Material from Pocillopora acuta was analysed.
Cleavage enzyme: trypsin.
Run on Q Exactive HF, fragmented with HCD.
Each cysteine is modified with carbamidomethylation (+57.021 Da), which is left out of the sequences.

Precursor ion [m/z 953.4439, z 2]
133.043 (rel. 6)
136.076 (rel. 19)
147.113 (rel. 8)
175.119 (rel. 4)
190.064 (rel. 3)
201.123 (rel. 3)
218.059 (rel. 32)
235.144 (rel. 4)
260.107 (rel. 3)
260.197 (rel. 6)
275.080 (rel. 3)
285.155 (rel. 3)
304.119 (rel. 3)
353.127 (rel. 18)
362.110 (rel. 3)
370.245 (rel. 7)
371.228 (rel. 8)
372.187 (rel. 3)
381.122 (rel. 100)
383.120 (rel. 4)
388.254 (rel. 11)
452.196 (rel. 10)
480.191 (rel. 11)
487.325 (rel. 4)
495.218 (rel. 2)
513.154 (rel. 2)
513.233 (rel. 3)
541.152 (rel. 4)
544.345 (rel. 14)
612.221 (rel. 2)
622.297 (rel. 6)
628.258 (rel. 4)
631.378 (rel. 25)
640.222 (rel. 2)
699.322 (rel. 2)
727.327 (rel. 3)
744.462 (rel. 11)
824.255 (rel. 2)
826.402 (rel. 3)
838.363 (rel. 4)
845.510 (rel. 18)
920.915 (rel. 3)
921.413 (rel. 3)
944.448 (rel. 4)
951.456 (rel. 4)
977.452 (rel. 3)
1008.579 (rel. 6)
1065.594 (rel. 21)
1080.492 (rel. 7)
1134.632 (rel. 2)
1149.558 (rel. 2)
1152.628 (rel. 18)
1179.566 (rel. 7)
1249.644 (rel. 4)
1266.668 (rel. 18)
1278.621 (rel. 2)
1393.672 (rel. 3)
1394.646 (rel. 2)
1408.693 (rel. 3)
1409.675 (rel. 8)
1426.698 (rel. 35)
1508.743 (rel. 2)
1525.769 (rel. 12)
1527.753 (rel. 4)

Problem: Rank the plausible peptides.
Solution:
1) CGYVCNSGYTLSGVQIK: secure, 99%

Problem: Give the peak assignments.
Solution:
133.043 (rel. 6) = a1
136.076 (rel. 19) = imm. Y
147.113 (rel. 8) = y1
175.119 (rel. 4) = none
190.064 (rel. 3) = a2
201.123 (rel. 3) = int. LS
218.059 (rel. 32) = b2
235.144 (rel. 4) = none
260.107 (rel. 3) = int. VC
260.197 (rel. 6) = y2
275.080 (rel. 3) = int. CN
285.155 (rel. 3) = int. GVQ
304.119 (rel. 3) = none
353.127 (rel. 18) = a3
362.110 (rel. 3) = int. CNS
370.245 (rel. 7) = y3-18
371.228 (rel. 8) = y3-17
372.187 (rel. 3) = int. SGVQ
381.122 (rel. 100) = b3
383.120 (rel. 4) = none
388.254 (rel. 11) = y3
452.196 (rel. 10) = a4
480.191 (rel. 11) = b4
487.325 (rel. 4) = y4
495.218 (rel. 2) = none
513.154 (rel. 2) = none
513.233 (rel. 3) = none
541.152 (rel. 4) = none
544.345 (rel. 14) = y5
612.221 (rel. 2) = none
622.297 (rel. 6) = none
628.258 (rel. 4) = none
631.378 (rel. 25) = y6
640.222 (rel. 2) = b5
699.322 (rel. 2) = none
727.327 (rel. 3) = none
744.462 (rel. 11) = y7
824.255 (rel. 2) = none
826.402 (rel. 3) = none
838.363 (rel. 4) = none
845.510 (rel. 18) = y8
920.915 (rel. 3) = none
921.413 (rel. 3) = none
944.448 (rel. 4) = p-18^2+
951.456 (rel. 4) = none
977.452 (rel. 3) = none
1008.579 (rel. 6) = y9
1065.594 (rel. 21) = y10
1080.492 (rel. 7) = none
1134.632 (rel. 2) = none
1149.558 (rel. 2) = none
1152.628 (rel. 18) = y11
1179.566 (rel. 7) = none
1249.644 (rel. 4) = y12-17
1266.668 (rel. 18) = y12
1278.621 (rel. 2) = none
1393.672 (rel. 3) = none
1394.646 (rel. 2) = none
1408.693 (rel. 3) = y13-18
1409.675 (rel. 8) = y13-17
1426.698 (rel. 35) = y13
1508.743 (rel. 2) = y14-17
1525.769 (rel. 12) = y14
1527.753 (rel. 4) = none